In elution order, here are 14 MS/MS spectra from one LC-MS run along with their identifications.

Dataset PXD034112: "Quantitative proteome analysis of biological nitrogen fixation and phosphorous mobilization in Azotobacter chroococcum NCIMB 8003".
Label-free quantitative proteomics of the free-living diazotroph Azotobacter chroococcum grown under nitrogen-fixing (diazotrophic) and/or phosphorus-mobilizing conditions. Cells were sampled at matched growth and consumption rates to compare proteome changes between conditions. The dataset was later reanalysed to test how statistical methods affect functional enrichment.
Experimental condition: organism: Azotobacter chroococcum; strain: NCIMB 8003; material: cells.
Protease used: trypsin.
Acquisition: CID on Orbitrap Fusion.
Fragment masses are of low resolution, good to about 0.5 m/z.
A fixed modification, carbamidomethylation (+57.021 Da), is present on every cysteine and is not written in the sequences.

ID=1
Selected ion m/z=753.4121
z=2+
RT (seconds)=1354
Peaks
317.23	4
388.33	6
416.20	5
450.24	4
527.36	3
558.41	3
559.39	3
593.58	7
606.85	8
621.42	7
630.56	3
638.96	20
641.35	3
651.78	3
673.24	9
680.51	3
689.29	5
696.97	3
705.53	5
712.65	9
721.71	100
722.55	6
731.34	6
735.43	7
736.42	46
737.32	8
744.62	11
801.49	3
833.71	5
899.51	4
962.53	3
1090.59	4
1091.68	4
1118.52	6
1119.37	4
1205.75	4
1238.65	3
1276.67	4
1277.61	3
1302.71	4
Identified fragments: 317.23 (y3), 388.33 (y4), 416.20 (b4), 527.36 (b5-NH3), 558.41 (y6), 638.96 (y12^2+), 673.24 (b6), 705.53 (y7), 744.62 (parent-H2O^2+), 801.49 (b7), 962.53 (y9), 1118.52 (b10), 1119.37 (b10 iso1), 1205.75 (y11), 1276.67 (y12), 1277.61 (y12 iso1), 1302.71 (b12)
First choice: TKADQEKM(+15.99)GIALGK (near certain)
Precursor mass error: +11.8 ppm | Measured neutral mass: 1504.810 Da

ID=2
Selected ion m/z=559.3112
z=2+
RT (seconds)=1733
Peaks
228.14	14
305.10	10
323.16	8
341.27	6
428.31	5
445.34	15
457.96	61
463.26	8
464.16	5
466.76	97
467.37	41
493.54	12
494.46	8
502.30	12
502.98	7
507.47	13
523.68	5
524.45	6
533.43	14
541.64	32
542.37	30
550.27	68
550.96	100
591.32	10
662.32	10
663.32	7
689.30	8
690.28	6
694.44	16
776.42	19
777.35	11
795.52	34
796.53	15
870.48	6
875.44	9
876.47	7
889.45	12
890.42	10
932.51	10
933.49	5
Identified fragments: 305.10 (b3-H2O), 323.16 (b3), 457.96 (y8-H2O^2+), 466.76 (y8^2+), 502.30 (y9^2+), 550.27 (parent-H2O^2+), 694.44 (y6), 795.52 (y7), 796.53 (y7 iso1), 870.48 (b8), 932.51 (y8), 933.49 (y8 iso1)
First choice: NAHTSIFVTK (near certain)
Precursor mass error: +13.5 ppm | Measured neutral mass: 1116.608 Da

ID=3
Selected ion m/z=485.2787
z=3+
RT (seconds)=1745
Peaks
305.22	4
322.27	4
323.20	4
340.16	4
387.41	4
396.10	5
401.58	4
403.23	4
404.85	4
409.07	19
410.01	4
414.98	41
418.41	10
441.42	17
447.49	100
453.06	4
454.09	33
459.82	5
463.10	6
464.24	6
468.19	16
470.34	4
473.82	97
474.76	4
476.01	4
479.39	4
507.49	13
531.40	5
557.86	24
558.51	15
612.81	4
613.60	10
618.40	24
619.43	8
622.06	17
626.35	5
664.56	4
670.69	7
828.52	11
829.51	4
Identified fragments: 322.27 (b3-H2O), 340.16 (b3), 414.98 (y8^2+), 418.41 (y4), 441.42 (y13-H2O^3+ or b4), 447.49 (y13^3+), 507.49 (y10^2+), 531.40 (y5), 557.86 (y11^2+), 618.40 (y6), 619.43 (y6 iso1), 622.06 (y12^2+), 626.35 (b6), 670.69 (y13^2+), 828.52 (y8), 829.51 (y8 iso1)
First choice: NPQTGKPISIEAAK (near certain)
Precursor mass error: +14.2 ppm | Measured neutral mass: 1452.814 Da

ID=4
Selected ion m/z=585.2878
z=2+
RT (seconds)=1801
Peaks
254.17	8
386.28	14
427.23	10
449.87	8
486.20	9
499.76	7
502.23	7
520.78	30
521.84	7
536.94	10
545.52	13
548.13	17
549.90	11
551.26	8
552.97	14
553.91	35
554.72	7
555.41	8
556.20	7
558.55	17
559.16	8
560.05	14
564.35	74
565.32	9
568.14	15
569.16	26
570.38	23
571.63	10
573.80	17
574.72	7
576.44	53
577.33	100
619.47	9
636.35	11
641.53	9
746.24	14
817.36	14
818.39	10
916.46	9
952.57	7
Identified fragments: 254.17 (b3), 449.87 (y8-H2O^2+), 555.41 (y4-NH3), 576.44 (parent-H2O^2+), 746.24 (y6), 817.36 (y7), 916.46 (y8)
First choice: GPVVASSDYM(+15.99)K (very likely)
Precursor mass error: +15.1 ppm | Measured neutral mass: 1168.561 Da

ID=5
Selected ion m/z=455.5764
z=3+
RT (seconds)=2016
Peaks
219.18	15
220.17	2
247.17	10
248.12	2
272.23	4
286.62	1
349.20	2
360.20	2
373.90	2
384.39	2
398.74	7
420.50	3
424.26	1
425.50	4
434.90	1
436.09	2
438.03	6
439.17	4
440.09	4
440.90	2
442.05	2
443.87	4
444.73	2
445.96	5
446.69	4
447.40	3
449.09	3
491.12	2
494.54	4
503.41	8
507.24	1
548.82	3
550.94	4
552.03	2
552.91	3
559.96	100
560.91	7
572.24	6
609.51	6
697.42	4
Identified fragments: 219.18 (a2), 247.17 (b2), 447.40 (y3), 503.41 (y9^2+), 559.96 (y10^2+), 609.51 (y11^2+)
First choice: FVLQGTQGSYHK (very likely)
Precursor mass error: +13.8 ppm | Measured neutral mass: 1363.707 Da

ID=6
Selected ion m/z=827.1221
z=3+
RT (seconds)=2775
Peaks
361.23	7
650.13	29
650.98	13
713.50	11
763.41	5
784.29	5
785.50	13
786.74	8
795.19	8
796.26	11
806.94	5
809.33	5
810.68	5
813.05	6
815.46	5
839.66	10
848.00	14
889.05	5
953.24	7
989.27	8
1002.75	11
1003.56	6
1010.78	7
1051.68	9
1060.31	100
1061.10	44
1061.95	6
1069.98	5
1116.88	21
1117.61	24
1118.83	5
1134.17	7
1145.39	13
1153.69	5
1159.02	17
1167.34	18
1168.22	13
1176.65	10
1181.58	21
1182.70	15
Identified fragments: 361.23 (y3), 650.13 (y11^2+), 713.50 (y19^3+), 785.50 (y7), 848.00 (b15^2+), 953.24 (b17^2+), 1002.75 (b18^2+), 1010.78 (y18-H2O^2+), 1060.31 (b19^2+), 1116.88 (b20^2+), 1167.34 (b21^2+)
First choice: VNEVQAGRPTEVREEPLVDLTK (very likely)
Precursor mass error: +14.8 ppm | Measured neutral mass: 2478.344 Da

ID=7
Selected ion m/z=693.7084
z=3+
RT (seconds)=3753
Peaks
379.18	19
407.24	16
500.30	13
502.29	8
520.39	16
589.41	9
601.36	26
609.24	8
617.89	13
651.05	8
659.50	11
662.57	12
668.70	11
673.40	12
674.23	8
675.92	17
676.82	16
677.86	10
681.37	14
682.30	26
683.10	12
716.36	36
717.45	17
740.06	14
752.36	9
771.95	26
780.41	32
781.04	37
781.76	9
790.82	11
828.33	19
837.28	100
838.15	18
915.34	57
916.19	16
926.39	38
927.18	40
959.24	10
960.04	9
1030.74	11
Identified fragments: 379.18 (a4), 407.24 (b4), 500.30 (y4), 502.29 (b5-H2O), 520.39 (b5), 601.36 (y5), 673.40 (b13-H2O^2+ or b7-NH3), 682.30 (b13^2+), 716.36 (y6), 717.45 (y6 iso1), 740.06 (b14^2+), 780.41 (y14^2+), 837.28 (y15^2+), 915.34 (y17^2+)
First choice: YSGVLGINIGKNFDTPVER (very likely)
Precursor mass error: +11.4 ppm | Measured neutral mass: 2078.103 Da

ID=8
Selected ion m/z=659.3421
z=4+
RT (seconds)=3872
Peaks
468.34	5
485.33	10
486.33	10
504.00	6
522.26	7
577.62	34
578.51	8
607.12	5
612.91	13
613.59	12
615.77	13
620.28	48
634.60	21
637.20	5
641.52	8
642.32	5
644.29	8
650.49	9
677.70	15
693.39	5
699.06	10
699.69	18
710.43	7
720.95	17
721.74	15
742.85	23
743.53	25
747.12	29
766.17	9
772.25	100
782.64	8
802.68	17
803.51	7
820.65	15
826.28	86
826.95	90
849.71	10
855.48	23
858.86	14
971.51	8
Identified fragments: 522.26 (b5-H2O), 577.62 (y11^2+), 607.12 (y17^3+), 612.91 (y12^2+), 641.52 (b11^2+), 677.70 (y13^2+), 720.95 (y14^2+), 742.85 (y20^3+), 802.68 (y15^2+), 826.28 (y22^3+)
First choice: ASYSMEFSKYSEAPANIAEAIVKK (very likely)
Precursor mass error: +13.1 ppm | Measured neutral mass: 2633.339 Da

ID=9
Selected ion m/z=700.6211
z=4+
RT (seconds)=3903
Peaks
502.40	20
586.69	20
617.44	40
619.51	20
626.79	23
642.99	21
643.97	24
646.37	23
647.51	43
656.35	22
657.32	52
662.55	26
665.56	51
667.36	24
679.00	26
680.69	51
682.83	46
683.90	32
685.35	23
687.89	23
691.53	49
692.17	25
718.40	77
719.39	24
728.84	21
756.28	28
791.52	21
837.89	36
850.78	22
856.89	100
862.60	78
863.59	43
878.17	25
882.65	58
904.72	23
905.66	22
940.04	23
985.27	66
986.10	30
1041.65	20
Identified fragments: 502.40 (y4), 617.44 (y5), 657.32 (b17^3+), 685.35 (b12^2+), 718.40 (y6), 719.39 (y6 iso1), 837.89 (b22^3+), 862.60 (y22^3+), 985.27 (b17^2+), 1041.65 (b18^2+)
First choice: TIYEGFAPHRVPVIVECLTDNVNR (very likely)
Precursor mass error: +13.5 ppm | Measured neutral mass: 2798.455 Da

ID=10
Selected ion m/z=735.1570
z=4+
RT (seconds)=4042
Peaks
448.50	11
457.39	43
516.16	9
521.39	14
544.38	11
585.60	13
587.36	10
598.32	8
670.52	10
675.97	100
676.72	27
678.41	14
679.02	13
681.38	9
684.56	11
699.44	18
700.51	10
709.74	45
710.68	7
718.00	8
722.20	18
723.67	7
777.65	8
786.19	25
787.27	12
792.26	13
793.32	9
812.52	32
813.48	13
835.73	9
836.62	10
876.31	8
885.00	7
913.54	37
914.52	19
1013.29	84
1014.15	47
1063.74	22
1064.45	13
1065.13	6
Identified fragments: 457.39 (b8^2+), 521.39 (y10^2+), 544.38 (y5), 585.60 (y11^2+), 598.32 (b5), 675.97 (y18^3+), 681.38 (b6-H2O), 684.56 (b12^2+ or b18^3+), 699.44 (b6), 700.51 (b6 iso1), 709.74 (y19^3+), 722.20 (y13^2+), 786.19 (y14^2+), 792.26 (b14^2+), 812.52 (b7), 813.48 (b7 iso1), 835.73 (y15^2+), 836.62 (b22^3+), 885.00 (b15^2+), 913.54 (b8), 914.52 (b8 iso1), 1013.29 (y18^2+), 1063.74 (y19^2+)
First choice: RVNLDTITPEEVQSWKPGETLLLNGK (very likely)
Precursor mass error: +13.0 ppm | Measured neutral mass: 2936.599 Da

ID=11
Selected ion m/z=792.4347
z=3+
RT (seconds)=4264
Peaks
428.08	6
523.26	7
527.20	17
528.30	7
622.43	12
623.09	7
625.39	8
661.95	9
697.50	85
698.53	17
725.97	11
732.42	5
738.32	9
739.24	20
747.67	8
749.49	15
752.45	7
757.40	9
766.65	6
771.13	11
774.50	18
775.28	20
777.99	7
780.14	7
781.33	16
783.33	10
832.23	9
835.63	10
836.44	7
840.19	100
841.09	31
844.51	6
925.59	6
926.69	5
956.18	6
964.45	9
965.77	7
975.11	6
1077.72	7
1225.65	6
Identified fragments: 523.26 (y5), 527.20 (b5 or b10^2+), 622.43 (y6), 697.50 (b7), 698.53 (b7 iso1), 771.13 (b14^2+), 835.63 (y8), 836.44 (y8 iso1), 840.19 (y15^2+), 964.45 (y9), 1077.72 (y10)
First choice: VAKDLGIPEEVM(+15.99)LENVVFTGAK (very likely)
Precursor mass error: +15.5 ppm | Measured neutral mass: 2374.282 Da

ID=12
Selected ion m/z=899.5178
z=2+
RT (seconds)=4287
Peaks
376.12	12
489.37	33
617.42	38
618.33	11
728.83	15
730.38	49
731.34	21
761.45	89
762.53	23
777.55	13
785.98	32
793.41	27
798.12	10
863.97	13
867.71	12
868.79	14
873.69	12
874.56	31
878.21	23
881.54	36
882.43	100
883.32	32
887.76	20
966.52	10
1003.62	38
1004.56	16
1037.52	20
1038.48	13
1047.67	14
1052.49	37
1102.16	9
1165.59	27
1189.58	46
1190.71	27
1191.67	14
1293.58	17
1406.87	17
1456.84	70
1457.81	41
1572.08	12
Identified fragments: 728.83 (y13^2+), 761.45 (y7), 762.53 (y7 iso1), 777.55 (b7-H2O), 785.98 (y14^2+), 874.56 (y8), 1003.62 (y9), 1004.56 (y9 iso1), 1037.52 (b9), 1038.48 (b9 iso1), 1189.58 (y10), 1190.71 (y10 iso1), 1456.84 (y13), 1457.81 (y13 iso1)
First choice: VKNPGLWELPFGITAR (very likely)
Precursor mass error: +15.2 ppm | Measured neutral mass: 1797.021 Da

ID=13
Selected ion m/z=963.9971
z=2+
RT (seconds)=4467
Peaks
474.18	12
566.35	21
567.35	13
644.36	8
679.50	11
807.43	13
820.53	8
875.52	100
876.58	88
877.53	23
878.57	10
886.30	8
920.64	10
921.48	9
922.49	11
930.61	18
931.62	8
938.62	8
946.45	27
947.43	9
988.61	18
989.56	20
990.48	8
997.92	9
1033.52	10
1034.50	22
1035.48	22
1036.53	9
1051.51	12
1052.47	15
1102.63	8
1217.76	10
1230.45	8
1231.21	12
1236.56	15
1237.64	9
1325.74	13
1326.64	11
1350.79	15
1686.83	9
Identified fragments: 474.18 (y4), 644.36 (y6), 807.43 (y7), 1102.63 (b9-H2O), 1236.56 (y10), 1237.64 (y10 iso1)
First choice: NNTTFLNEWYAVDLVK (very likely); or MFSNTEDLLPVISFNAK isolated at M+1 (long shot)
Precursor mass error: +14.2 ppm | Measured neutral mass: 1925.980 Da

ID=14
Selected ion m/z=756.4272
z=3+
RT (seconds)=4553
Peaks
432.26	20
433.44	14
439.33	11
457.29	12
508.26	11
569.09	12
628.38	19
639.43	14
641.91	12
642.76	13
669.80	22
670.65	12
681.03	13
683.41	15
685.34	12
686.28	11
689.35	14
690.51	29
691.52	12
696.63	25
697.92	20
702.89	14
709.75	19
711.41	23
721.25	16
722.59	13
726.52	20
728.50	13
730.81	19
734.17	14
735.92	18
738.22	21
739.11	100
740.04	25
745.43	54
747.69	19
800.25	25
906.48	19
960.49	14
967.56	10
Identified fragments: 432.26 (y4), 439.33 (b6-H2O), 457.29 (b6), 690.51 (y6), 691.52 (y6 iso1), 726.52 (b9), 735.92 (y16^2+), 745.43 (b19-H2O^2+), 800.25 (y18^2+), 906.48 (y20^2+), 960.49 (y10), 967.56 (b12)
First choice: GSAVAAVIGAVAGGLLGAAAEEGVTR (very likely)
Precursor mass error: +14.0 ppm | Measured neutral mass: 2266.260 Da